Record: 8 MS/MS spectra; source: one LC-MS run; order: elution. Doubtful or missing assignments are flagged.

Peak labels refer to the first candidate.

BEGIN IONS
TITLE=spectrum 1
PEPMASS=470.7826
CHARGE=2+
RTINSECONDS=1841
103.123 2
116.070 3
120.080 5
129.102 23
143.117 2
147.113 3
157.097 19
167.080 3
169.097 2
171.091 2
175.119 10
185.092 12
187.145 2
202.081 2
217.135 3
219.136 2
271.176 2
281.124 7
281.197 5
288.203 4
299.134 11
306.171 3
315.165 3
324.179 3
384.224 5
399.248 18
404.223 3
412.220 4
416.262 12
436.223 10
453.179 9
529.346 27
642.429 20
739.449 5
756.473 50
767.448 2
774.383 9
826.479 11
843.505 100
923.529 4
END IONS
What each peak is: 175.119 = y1; 288.203 = y2; 416.262 = y3; 529.346 = y4; 642.429 = y5; 756.473 = y6; 843.505 = y7; 185.092 = b2; 299.134 = b3; 412.220 = b4; 271.176 = y2-NH3; 739.449 = y6-NH3; 826.479 = y7-NH3; 167.080 = b2-H2O; 281.124 = b3-H2O; 157.097 = a2; 384.224 = a4; 202.081 = int. SN; 315.165 = int. SNL
Peptide candidates:
1) PSNLLQLR (confidence 0.99)
Matched intensity: 73%
Measured neutral mass: 939.551 Da
Order taken from the database: none

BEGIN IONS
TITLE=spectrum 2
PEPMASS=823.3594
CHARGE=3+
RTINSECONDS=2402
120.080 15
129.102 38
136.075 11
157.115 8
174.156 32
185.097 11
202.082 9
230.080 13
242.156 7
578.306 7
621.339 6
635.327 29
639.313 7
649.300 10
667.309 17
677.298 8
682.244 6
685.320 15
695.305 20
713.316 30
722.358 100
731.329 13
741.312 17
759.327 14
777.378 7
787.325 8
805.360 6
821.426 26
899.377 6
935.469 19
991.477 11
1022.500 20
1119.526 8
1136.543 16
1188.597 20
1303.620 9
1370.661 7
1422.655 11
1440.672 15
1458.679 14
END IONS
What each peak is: 578.306 = y5; 635.327 = y6; 722.358 = y7; 821.426 = y8; 935.469 = y9; 1022.500 = y10; 1136.543 = y11; 230.080 = b2; 1119.526 = y11-NH3; 202.082 = a2; 120.080 = F immonium; 136.075 = Y immonium
Peptide candidates:
1) DNSDDSTISYSFNSNVSGGQAFR (confidence 0.90)
Matched intensity: 42%
Measured neutral mass: 2467.056 Da
Order taken from the database: D1-N2, S3-F12, G19-R23

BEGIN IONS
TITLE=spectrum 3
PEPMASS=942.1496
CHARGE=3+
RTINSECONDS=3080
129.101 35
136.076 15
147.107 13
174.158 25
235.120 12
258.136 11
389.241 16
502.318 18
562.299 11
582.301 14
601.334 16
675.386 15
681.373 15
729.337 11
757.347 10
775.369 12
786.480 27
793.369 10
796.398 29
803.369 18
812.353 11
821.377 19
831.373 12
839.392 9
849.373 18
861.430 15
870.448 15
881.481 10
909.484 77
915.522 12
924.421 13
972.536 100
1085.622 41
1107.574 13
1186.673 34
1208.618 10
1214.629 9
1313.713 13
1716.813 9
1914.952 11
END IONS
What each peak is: 389.241 = y3; 502.318 = y4; 786.480 = y7; 915.522 = y8; 972.536 = y9; 1085.622 = y10; 1186.673 = y11; 1914.952 = y18; 582.301 = b5; 681.373 = b6; 796.398 = b7; 909.484 = b8; 1107.574 = b10; 1208.618 = b11; 129.101 = y1-H2O; 235.120 = int. PH; 562.299 = int. PHLVD; 675.386 = int. PHLVDL; 136.076 = Y immonium
Peptide candidates:
1) YAPHLVDLPTTN[Deamidated]GEQTLGEGQVLLEK selected as M+1 (confidence 0.85)
2) other (confidence 0.15)
Matched intensity: 64%
Measured neutral mass: 2823.427 Da (M+1 peak)
Order taken from the database: Y1-L5, P9-T10, N12-Q15, G20-V22, L24-K26

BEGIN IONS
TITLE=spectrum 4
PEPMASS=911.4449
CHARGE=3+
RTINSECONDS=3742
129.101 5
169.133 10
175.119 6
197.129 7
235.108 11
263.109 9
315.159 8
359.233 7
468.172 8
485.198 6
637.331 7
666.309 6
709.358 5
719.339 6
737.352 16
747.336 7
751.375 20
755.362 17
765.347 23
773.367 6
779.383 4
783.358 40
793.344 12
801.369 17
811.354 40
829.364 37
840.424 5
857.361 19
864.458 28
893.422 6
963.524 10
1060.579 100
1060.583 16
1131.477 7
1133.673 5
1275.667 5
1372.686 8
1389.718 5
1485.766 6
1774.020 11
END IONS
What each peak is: none
Peptide candidates: no peptide assigned
Measured neutral mass: 2731.313 Da

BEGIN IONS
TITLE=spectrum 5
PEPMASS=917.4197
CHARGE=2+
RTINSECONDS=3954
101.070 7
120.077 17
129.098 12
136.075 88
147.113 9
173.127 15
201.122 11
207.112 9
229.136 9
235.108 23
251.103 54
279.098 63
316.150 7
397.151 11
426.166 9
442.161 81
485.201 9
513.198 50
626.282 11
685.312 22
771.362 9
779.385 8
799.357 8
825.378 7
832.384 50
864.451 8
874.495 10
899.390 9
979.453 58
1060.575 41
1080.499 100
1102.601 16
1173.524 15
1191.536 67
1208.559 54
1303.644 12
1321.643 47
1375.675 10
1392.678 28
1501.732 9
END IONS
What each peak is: 147.113 = y1; 685.312 = y6; 832.384 = y7; 979.453 = y8; 1080.499 = y9; 1208.559 = y10; 1321.643 = y11; 1392.678 = y12; 279.098 = b2; 442.161 = b3; 513.198 = b4; 626.282 = b5; 1191.536 = y10-NH3; 251.103 = a2; 485.201 = a4; 207.112 = int. YA-CO; 235.108 = int. YA; 101.070 = Q immonium; 136.075 = Y immonium
Peptide candidates:
1) DYYALQTFFN[Ammonia-loss]TPNEK (confidence 0.35)
2) DYYALQTFFNTPN[Ammonia-loss]EK (confidence 0.35)
3) other (confidence 0.30)
Measured neutral mass: 1832.825 Da

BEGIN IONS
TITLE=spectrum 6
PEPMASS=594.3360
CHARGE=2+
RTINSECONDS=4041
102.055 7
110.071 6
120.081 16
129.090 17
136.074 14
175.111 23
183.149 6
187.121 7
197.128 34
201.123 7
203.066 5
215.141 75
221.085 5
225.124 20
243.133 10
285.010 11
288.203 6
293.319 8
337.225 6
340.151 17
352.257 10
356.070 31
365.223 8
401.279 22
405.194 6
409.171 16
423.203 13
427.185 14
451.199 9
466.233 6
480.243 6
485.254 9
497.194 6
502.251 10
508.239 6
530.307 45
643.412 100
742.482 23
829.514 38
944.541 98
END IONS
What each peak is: 288.203 = y2; 643.412 = y5; 742.482 = y6; 829.514 = y7; 944.541 = y8; 243.133 = b2; 225.124 = b2-H2O; 340.151 = b3-H2O; 427.185 = b4-H2O; 102.055 = a1; 215.141 = a2; 203.066 = int. DS
Peptide candidates:
1) EIDSVLELLR selected as M+1 (confidence 0.99)
Matched intensity: 53%
Measured neutral mass: 1186.657 Da (M+1 peak)
Order taken from the database: E1-I2, L6-L8, L9-R10

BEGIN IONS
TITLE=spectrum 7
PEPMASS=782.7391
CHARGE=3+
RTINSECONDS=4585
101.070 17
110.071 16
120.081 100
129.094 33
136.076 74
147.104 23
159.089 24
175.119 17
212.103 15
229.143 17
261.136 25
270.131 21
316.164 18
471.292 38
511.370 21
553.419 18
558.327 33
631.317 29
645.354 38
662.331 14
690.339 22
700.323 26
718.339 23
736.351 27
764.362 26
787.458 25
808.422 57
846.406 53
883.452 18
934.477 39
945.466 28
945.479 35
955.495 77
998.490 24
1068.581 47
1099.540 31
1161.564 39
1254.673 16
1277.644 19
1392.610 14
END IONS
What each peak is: 471.292 = y4; 558.327 = y5; 645.354 = y6; 808.422 = y7; 955.495 = y8; 1068.581 = y9; 1254.673 = y11; 631.317 = b6; 718.339 = b7; 846.406 = b8; 945.466 = b9; 700.323 = b7-H2O; 1161.564 = b11-H2O; 212.103 = int. PN; 101.070 = Q immonium; 120.081 = F immonium; 136.076 = Y immonium
Peptide candidates:
1) IM[Oxidation]AVAESQVFSVLFYSSPNLK (confidence 0.99)
Matched intensity: 57%
Measured neutral mass: 2345.195 Da
Order taken from the database: I1-E6, S11-V12, P18-K21

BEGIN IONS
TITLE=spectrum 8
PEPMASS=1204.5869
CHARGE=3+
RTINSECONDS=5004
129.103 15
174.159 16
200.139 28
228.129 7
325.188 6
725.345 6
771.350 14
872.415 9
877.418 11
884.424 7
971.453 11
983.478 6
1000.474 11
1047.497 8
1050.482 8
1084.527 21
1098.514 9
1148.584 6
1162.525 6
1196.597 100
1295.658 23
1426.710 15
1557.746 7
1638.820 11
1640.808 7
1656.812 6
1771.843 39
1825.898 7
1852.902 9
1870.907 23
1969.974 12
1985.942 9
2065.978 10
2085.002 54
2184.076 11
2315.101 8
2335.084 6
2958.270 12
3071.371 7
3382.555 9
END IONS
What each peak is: 725.345 = y6; 872.415 = y7; 1000.474 = y8; 1196.597 = y10; 1295.658 = y11; 1426.710 = y12; 1640.808 = y14; 971.453 = b8; 1084.527 = b9; 1557.746 = b13; 1656.812 = b14; 1771.843 = b15; 1870.907 = b16; 1969.974 = b17; 2085.002 = b18; 2184.076 = b19; 2315.101 = b20; 129.103 = y1-H2O; 200.139 = y2-H2O; 1638.820 = b14-H2O; 877.418 = b15-H2O++; 1852.902 = b16-H2O; 325.188 = int. PVQ
Peptide candidates:
1) VYDDLDHLLKDETVDVVDVMVPVQFNYETAK selected as M+2 (confidence 0.90)
Matched intensity: 75%
Measured neutral mass: 3610.739 Da (M+2 peak)
Order taken from the database: V1-L8, K10-T13, P22-V23, N26-K31

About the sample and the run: The proteins underwent trypsin digestion.